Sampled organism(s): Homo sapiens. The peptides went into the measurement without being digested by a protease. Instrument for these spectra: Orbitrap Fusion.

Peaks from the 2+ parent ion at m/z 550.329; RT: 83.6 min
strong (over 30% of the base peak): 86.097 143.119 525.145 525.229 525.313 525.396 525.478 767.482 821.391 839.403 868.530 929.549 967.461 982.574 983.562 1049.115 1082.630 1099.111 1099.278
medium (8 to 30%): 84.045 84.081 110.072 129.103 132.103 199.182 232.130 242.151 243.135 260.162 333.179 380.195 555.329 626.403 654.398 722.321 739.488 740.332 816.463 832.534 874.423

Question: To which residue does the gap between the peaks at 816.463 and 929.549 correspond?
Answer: The difference is 113.086, which corresponds to leucine or isoleucine (L/I), residue mass 113.084.

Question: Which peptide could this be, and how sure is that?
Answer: GLLDRVITNV, probability 0.99

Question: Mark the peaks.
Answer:
86.10 imm L/I
143.12 a2
232.13 y2
333.18 y3
555.33 b5
626.40 a6
654.40 b6
739.49 a7
767.48 b7
816.46 y7
868.53 b8
929.55 y8
982.57 b9

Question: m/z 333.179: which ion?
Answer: It is y3 at m/z 333.179: the last 3 residues (TNV), charge 1+.

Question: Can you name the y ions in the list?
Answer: y2, y3, y7 and y8.

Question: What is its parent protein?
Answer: Sodium/hydrogen exchanger 9B2 (SLC9B2, Q86UD5), residues 82 to 91.